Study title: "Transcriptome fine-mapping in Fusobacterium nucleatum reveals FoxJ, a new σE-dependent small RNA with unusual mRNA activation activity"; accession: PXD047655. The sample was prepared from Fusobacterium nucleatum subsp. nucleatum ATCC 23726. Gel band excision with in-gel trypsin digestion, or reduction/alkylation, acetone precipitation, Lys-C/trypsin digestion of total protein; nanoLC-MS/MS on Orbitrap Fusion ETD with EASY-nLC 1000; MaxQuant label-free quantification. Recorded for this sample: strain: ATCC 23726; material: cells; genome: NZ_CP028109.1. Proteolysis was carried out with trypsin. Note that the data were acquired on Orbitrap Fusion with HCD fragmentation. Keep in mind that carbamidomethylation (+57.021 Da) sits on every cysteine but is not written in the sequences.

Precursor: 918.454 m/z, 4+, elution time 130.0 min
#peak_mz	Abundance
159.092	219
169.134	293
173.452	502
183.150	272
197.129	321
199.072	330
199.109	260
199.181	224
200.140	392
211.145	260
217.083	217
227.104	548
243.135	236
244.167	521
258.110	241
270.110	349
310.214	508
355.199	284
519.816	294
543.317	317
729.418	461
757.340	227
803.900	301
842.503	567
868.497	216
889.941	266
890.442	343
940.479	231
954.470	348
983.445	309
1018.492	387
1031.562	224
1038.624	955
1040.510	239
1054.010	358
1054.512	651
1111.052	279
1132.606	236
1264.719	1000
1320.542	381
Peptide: DTATGDTLCAENAPIVLEQMEFPEPVISVAVEPK [60%]
Peaks accounted for:
- 169.134: internal PV-CO
- 183.150: internal PI-CO
- 197.129: internal PV
- 199.072: b2-H2O
- 199.109: internal PE-CO
- 211.145: internal PI
- 217.083: b2
- 227.104: internal PE
- 243.135: internal LE
- 244.167: y2
- 258.110: internal EQ
- 270.110: b3-H2O
- 310.214: internal PIV
- 355.199: y3-H2O
- 519.816: y10++
- 543.317: y5
- 729.418: y7
- 757.340: b8-H2O
- 842.503: y8
- 1038.624: y10
- 1264.719: y12
- 1320.542: b13